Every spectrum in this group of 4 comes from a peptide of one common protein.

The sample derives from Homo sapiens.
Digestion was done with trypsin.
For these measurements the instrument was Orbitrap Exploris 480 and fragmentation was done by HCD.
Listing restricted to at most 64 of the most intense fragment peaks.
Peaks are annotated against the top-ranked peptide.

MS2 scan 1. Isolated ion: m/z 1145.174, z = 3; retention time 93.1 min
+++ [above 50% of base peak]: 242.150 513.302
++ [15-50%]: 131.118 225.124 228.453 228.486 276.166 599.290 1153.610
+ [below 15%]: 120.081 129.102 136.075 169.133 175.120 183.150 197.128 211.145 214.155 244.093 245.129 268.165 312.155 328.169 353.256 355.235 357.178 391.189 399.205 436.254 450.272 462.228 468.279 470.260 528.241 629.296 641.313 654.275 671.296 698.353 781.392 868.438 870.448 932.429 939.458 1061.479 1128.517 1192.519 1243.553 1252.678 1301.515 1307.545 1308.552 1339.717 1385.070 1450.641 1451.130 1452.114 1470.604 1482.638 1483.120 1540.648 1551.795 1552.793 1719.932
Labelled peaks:
y1 +R 175.120
y2 +T 276.166
y3 +D 391.189
y4 +A 462.228
y5 +H 599.290
y6 +V 698.353
y8 +SM(ox) 932.429
y9 +E 1061.479
y10 +M 1192.519
y11 +D 1307.545
y11++ 654.275
y12 +Y 1470.604
y25++ 1482.638
b2 +LQ 242.150
b3 +I 355.235
b4 +D 470.260
b12 1339.717
y10-CH4SO 1128.517
y25-CH4SO++ 1450.641
b2-NH3 225.124
a2 214.155
internal PV-CO 169.133
internal PV 197.128
internal QD 244.093
internal DPV 312.155
internal PVM 328.169
internal QID 357.178
internal PVMA 399.205
internal PVMAET 629.296
immonium Y 136.075
y11 iso1 1308.552
Ranked matches:
1) LQIDPVMAETLQMSQDYYDMESM(ox)VHADTR	98%

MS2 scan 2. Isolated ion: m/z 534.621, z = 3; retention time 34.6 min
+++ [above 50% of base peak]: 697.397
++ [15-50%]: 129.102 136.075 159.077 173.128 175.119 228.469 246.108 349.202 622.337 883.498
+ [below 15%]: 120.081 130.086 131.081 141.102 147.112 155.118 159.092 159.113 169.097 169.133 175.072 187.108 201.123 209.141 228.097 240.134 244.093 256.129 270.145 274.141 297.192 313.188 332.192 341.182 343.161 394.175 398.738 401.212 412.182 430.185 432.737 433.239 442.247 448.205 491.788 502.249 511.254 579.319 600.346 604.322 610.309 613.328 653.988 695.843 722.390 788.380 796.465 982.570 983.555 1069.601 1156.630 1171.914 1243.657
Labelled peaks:
y1 +R 175.119
y3 +PE 401.212
y5 +AK 600.346
y6 +P 697.397
y6++ 349.202
y7 +V 796.465
y7++ 398.738
y8 +S 883.498
y8++ 442.247
y9 +V 982.570
y9++ 491.788
y10 +S 1069.601
y11 +S 1156.630
y12 +S 1243.657
y12++ 622.337
y14++ +SI 722.390
b2 +TG 159.077
b3 +S 246.108
y12-H2O++ 613.328
b3-H2O 228.097
b4-H2O 341.182
b9-H2O 788.380
a2 131.081
internal PA-CO 141.102
internal SV-CO 159.113
internal PA 169.097
internal SI-CO 173.128
internal SS 175.072
internal SV 187.108
internal SI 201.123
internal SSV-H2O 256.129
internal SSV 274.141
internal PAK 297.192
Ranked matches:
1) TGSISSSVSVPAKPER	99%

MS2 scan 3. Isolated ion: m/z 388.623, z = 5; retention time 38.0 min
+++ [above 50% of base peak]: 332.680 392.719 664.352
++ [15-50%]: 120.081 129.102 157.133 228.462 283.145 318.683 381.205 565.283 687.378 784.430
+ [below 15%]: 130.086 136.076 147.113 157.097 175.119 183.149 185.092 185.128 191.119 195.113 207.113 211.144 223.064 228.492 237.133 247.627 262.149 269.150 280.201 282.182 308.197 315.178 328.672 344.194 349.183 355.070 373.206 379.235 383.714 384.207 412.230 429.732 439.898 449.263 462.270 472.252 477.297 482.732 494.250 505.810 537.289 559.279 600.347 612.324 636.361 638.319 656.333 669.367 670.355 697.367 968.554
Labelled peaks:
y1 +K 147.113
y3 +PE 373.206
y5 +AR 600.347
y6 +S 687.378
y6++ 344.194
y7 +P 784.430
y7++ 392.719
y7+++ 262.149
y8++ +I 449.263
y9 +A 968.554
b4 494.250
b4++ 247.627
b5 +A 565.283
b5++ 283.145
b6 +V 664.352
b6++ 332.680
b7++ +P 381.205
b8++ +P 429.732
y1-H2O 129.102
y1-NH3 130.086
y6-H2O 669.367
y6-NH3 670.355
y7-H2O++ 383.714
y7-NH3++ 384.207
a5 537.289
a6 636.361
internal PS-CO 157.097
internal LA-CO 157.133
internal PL-CO 183.149
internal PS 185.092
internal LA 185.128
internal PP 195.113
internal PL 211.144
internal PLA 282.182
internal PPL 308.197
internal SAR 315.178
internal PPLA 379.235
internal PSAR 412.230
Ranked matches:
1) RHEAAVPPLAIPSARPEK	99%

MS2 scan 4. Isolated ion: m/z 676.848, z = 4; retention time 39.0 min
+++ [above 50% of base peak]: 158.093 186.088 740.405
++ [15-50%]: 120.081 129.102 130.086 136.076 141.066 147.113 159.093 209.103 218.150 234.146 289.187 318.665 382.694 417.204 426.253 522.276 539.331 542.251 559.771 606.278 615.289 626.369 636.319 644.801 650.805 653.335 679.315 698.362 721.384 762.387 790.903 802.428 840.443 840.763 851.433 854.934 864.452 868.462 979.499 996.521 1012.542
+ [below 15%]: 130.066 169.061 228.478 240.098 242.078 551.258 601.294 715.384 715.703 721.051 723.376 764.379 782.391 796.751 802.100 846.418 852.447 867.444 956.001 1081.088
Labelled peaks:
y1 +K 147.113
y2 +A 218.150
y3 +A 289.187
y4 +H 426.253
y5 +I 539.331
y6 +S 626.369
y7 +N 740.405
y8 +Q 868.462
y9 +Q 996.521
y13++ 764.379
y16++ +NRL 956.001
y17++ +L 1012.542
y18++ +H 1081.088
y18+++ 721.051
y21+++ +SGV 802.100
y22+++ +D 840.443
b2 +NA 186.088
b12++ 653.335
b14++ +FQ 790.903
b15++ +Q 854.934
y1-H2O 129.102
y1-NH3 130.086
y7-NH3 723.376
y8-NH3 851.433
y9-NH3 979.499
b2-NH3 169.061
b14-NH3++ 782.391
b15-NH3++ 846.418
a2 158.093
internal HA 209.103
immonium F 120.081
y18+++ iso1 721.384
y21+++ iso1 802.428
Ranked matches:
1) NADSGVHLNRLQFQQQQNSIHAAK	99%

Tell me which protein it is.
Zinc finger CCCH domain-containing protein 14 (ZC3H14, Q6PJT7).

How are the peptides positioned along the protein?
RHEAAVPPLAIPSARPEK (109-126), NADSGVHLNRLQFQQQQNSIHAAK (222-245), TGSISSSVSVPAKPER (325-340), LQIDPVMAETLQMSQDYYDMESMVHADTR (437-465).

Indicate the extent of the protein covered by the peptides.
87 of 736 residues; coverage 12%.